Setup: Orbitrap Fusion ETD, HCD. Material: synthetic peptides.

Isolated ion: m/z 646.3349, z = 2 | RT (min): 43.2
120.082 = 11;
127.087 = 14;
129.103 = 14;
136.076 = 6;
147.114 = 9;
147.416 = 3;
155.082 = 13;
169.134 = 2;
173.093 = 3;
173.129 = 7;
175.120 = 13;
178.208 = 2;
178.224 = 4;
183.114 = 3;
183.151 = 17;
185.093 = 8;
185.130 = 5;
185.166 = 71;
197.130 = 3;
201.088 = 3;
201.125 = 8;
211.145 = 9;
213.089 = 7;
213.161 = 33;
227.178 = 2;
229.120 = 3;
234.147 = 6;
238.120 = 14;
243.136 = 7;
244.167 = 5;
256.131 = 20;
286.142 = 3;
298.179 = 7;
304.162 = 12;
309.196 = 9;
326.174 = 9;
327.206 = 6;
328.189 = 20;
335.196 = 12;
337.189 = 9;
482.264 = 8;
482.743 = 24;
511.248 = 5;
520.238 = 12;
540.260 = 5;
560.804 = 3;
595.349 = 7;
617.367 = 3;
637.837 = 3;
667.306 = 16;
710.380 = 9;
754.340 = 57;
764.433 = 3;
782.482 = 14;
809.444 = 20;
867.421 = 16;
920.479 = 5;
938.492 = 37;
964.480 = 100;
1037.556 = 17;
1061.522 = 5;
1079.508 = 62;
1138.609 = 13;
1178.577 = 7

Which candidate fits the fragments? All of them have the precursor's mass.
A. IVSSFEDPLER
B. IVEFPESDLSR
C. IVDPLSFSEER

Which one? C, IVDPLSFSEER.

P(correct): 0.99
Identified fragments: 120.082 -> immonium F | 173.129 -> LS-CO internal | 175.120 -> y1+ | 183.114 -> LS-H2O internal | 183.151 -> PL-CO internal | 185.093 -> DP-CO internal | 185.166 -> a2+ | 201.125 -> LS internal | 211.145 -> PL internal | 213.089 -> DP internal | 213.161 -> b2+ | 298.179 -> PLS internal | 304.162 -> y2+ | 326.174 -> DPL internal | 328.189 -> b3+ | 482.743 -> y8++ | 520.238 -> y4+ | 540.260 -> y9++ | 667.306 -> y5+ | 754.340 -> y6+ | 867.421 -> y7+ | 964.480 -> y8+ | 1079.508 -> y9+ | 1178.577 -> y10+